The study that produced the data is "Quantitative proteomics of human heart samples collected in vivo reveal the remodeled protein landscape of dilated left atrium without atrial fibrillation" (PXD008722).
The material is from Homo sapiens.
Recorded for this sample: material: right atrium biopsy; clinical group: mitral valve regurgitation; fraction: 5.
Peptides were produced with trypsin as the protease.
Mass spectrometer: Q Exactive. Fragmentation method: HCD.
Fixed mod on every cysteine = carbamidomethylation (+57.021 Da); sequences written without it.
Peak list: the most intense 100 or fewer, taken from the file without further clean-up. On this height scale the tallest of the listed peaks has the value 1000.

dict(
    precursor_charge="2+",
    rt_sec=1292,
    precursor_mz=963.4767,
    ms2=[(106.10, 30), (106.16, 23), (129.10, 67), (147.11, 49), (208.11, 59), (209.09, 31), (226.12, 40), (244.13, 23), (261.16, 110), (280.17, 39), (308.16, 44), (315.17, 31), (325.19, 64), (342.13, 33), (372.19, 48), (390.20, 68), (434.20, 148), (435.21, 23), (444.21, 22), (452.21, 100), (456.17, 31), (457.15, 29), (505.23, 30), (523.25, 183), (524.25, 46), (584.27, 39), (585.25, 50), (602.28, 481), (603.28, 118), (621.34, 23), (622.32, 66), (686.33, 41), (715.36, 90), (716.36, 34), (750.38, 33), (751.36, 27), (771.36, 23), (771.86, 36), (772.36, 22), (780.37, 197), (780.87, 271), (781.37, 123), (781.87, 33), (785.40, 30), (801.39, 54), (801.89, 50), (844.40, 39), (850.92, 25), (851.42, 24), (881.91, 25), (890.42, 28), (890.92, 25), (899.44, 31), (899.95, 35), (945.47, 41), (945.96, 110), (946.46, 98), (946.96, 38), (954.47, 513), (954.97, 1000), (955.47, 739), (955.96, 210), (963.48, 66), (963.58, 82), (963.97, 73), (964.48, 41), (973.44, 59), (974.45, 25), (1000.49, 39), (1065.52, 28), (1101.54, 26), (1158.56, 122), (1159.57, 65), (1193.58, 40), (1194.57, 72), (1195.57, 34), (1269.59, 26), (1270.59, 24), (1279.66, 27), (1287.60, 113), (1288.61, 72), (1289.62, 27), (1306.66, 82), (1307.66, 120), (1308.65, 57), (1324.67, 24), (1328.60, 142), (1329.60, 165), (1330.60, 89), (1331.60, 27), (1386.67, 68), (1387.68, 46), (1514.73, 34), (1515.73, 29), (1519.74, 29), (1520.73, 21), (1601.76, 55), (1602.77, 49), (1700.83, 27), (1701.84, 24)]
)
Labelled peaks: 147.11 is y1; 261.16 is y2; 390.20 is y3; 505.23 is y4; 602.28 is y5; 715.36 is y6; 844.40 is y7; 973.44 is y8; 1101.54 is y9; 1158.56 is y10; 1287.60 is y11; 1386.67 is y12; 1514.73 is y14; 1601.76 is y15; 801.39 is y15(2+); 1700.83 is y16; 850.92 is y16(2+); 899.44 is y17(2+); 226.12 is b2; 325.19 is b3; 1324.67 is b13; 890.42 is b17(2+); 129.10 is y1-H2O; 244.13 is y2-NH3; 372.19 is y3-H2O; 584.27 is y5-H2O; 585.25 is y5-NH3; 1269.59 is y11-H2O; 208.11 is b2-H2O; 209.09 is b2-NH3; 308.16 is b3-NH3; 452.21 is b5-NH3; 523.25 is b6-NH3; 621.34 is b7-H2O; 622.32 is b7-NH3; 750.38 is b8-H2O; 751.36 is b8-NH3; 1065.52 is b11-NH3; 1193.58 is b12-H2O; 1194.57 is b12-NH3; 1306.66 is b13-H2O; 1307.66 is b13-NH3; 1519.74 is b15-NH3; 881.91 is b17-NH3(2+); 954.47 is p-H2O(2+); 954.97 is p-NH3(2+); 315.17 is internal EGK; 342.13 is internal PDE; 444.21 is internal EGKE; 456.17 is internal PDEN; 524.25 is b6-NH3 M+1; 603.28 is y5 M+1; 716.36 is y6 M+1; 801.89 is y15(2+) M+1; 851.42 is y16(2+) M+1; 890.92 is b17(2+) M+1; 899.95 is y17(2+) M+1; 955.47 is p-NH3(2+) M+1; 955.96 is p-NH3(2+) M+2; 974.45 is y8 M+1; 1159.57 is y10 M+1; 1195.57 is b12-NH3 M+1; 1270.59 is y11-H2O M+1; 1288.61 is y11 M+1; 1308.65 is b13-NH3 M+1; 1387.68 is y12 M+1; 1515.73 is y14 M+1; 1520.73 is b15-NH3 M+1; 1602.77 is y15 M+1; 1701.84 is y16 M+1
What it could be:
* QPVSGAVEGKEELPDENK 0.99
Calculated mass: 1924.9378 Da
Matched intensity: 74%
From protein: Caveolae-associated protein 2 (CAVIN2, O95810)
Protein positions: 174-191
Protein's organism: Homo sapiens
Precursor neutral mass: 1924.939 Da